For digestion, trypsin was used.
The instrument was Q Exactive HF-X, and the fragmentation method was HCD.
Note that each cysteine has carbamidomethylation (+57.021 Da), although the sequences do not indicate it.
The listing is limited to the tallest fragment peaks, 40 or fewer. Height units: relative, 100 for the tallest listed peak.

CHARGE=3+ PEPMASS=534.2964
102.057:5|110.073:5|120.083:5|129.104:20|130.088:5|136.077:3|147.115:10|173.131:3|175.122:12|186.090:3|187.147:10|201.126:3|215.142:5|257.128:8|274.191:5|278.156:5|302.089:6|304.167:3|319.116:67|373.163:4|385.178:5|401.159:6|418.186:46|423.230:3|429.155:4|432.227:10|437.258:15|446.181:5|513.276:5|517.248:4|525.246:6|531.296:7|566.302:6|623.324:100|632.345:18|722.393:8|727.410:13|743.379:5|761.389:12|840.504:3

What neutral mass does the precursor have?
Neutral mass = 3 × (m/z − 1.00728) = 1599.867 Da.

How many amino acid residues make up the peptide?
The peptide has 14 residues.

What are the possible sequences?
TLKPATDIETVQER
Estimated probability: 99%
Lower-ranked matches: none

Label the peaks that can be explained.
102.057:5 E immonium|110.073:5 ?|120.083:5 ?|129.104:20 ?|130.088:5 ?|136.077:3 ?|147.115:10 ?|173.131:3 ?|175.122:12 y1|186.090:3 ?|187.147:10 a2|201.126:3 ?|215.142:5 b2|257.128:8 ?|274.191:5 ?|278.156:5 ?|302.089:6 ?|304.167:3 y2|319.116:67 ?|373.163:4 ?|385.178:5 int. PATD|401.159:6 ?|418.186:46 ?|423.230:3 ?|429.155:4 ?|432.227:10 y3|437.258:15 ?|446.181:5 ?|513.276:5 ?|517.248:4 ?|525.246:6 ?|531.296:7 y4|566.302:6 ?|623.324:100 ?|632.345:18 y5|722.393:8 ?|727.410:13 b7|743.379:5 y6-H2O|761.389:12 y6|840.504:3 ?

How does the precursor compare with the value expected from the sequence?
Calculated m/z: 534.2895; error: +12.8 ppm.

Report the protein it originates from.
Endonuclease MutS2 (mutSB, A0A1D2L830, Brochothrix thermosphacta), residues 33 to 46.

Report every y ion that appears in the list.
y1, y2, y3, y4, y5 and y6.

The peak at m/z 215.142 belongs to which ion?
That peak, m/z 215.142, is b2: the first 2 residues (TL), charge 1+.